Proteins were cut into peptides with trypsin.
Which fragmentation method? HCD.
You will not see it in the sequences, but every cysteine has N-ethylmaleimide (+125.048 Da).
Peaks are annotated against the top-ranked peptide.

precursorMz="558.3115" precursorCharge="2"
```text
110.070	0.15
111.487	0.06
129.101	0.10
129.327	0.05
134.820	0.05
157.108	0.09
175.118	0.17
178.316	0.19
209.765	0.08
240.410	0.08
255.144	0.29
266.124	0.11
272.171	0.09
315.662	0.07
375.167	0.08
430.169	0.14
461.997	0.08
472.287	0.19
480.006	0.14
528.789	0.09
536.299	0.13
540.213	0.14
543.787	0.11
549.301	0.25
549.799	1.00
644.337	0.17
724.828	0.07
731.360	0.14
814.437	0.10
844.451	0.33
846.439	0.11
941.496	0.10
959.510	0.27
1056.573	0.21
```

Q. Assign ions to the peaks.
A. 157.108 y1-H2O+; 175.118 y1+; 255.144 y2-NH3+; 272.171 y2+; 472.287 y4+; 549.301 prec-H2O++; 549.799 prec-NH3++; 644.337 b6+; 731.360 b7+; 844.451 b8+; 846.439 y8+; 941.496 b9+; 959.510 y9+

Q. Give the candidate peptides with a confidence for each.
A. RITSGESIPR (confidence 0.99)